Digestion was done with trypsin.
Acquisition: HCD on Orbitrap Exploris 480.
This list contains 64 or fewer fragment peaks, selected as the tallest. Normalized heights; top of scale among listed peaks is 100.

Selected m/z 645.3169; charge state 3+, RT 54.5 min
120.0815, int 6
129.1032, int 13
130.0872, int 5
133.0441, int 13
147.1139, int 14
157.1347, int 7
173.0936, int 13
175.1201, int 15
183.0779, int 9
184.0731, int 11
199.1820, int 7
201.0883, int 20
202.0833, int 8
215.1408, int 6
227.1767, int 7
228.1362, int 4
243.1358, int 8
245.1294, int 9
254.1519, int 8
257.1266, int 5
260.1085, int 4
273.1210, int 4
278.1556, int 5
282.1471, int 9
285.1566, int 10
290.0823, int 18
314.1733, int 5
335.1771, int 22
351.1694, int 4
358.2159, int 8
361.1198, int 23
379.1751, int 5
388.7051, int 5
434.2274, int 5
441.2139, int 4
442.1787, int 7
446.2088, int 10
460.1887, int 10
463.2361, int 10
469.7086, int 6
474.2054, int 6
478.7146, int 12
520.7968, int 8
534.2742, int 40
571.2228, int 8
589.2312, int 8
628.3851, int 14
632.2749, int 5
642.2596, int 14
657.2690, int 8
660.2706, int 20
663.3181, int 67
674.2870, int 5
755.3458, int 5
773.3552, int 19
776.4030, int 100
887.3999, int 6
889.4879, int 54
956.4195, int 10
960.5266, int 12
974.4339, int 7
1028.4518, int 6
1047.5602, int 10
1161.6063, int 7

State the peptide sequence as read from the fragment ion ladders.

The precursor is at m/z 645.3169, its charge is 3+, and its neutral mass is 1932.929 Da.

y ladder as read from the C-terminus, with water plus a proton (19.018) as the base:
y1 147.1139: +128.0961 = K
y2 278.1556: +131.0417 = M
y3 335.1771: +57.0215 = G
y4 463.2361: +128.0590 = Q
y5 534.2742: +71.0381 = A
y6 663.3181: +129.0439 = E
y7 776.4030: +113.0849 = L/I
y8 889.4879: +113.0849 = L/I
y9 960.5266: +71.0387 = A
y10 1047.5602: +87.0336 = S
y11 1161.6063: +114.0461 = N
Step from the final y ion to the whole peptide (MH+): 772.33 = residues not identified by this step

Beginning at a proton (1.007), read the b ions from the N-terminus:
b2 201.0883: +200.0810 = a gap consistent with A + E
b4 460.1887: +259.1004 = a gap consistent with C(+57.02) + V, or M + Q
b5 589.2312: +129.0425 = E
b6 660.2706: +71.0394 = A
b7 773.3552: +113.0846 = L/I
b8 887.3999: +114.0447 = N
b9 974.4339: +87.0340 = S

The steps fix [gap 200.0810][gap 259.1004]EALNSALLEAQGMK, where a mass stands for residues that they leave open. Any L could be I.

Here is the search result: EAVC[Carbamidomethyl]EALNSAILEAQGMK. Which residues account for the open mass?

200.0810 = EA (calculated 200.080)
259.1004 = VC[Carbamidomethyl] (calculated 259.099)
Total: 1932.928 Da calculated, 1932.929 Da from the precursor.

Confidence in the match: confident, 99%
Peaks accounted for: y1 at 147.11, y2 at 278.16, y3 at 335.18, y4 at 463.24, y5 at 534.27, y6 at 663.32, y7 at 776.40, y7++ at 388.71, y8 at 889.49, y9 at 960.53, y10 at 1047.56, y11 at 1161.61, b2 at 201.09, b4 at 460.19, b5 at 589.23, b6 at 660.27, b7 at 773.36, b8 at 887.40, b9 at 974.43, y1-H2O at 129.10, y1-NH3 at 130.09, y4-NH3 at 446.21, b2-H2O at 183.08, b3-H2O at 282.15, b4-H2O at 442.18, b5-H2O at 571.22, b6-H2O at 642.26, b7-H2O at 755.35, b9-H2O at 956.42, b10-NH3 at 1028.45, a2 at 173.09, a6 at 632.27, int NS-H2O at 184.07, int IL-CO at 199.18, int NS at 202.08, int LE-CO at 215.14, int IL at 227.18, int LN at 228.14, int LE at 243.14, int AQG at 257.13, int VC[Carbamidomethyl] at 260.11, int NSA at 273.12, int C[Carbamidomethyl]E at 290.08, int EAL at 314.17, int C[Carbamidomethyl]EA at 361.12, int C[Carbamidomethyl]EAL at 474.21, immonium C(cam) at 133.04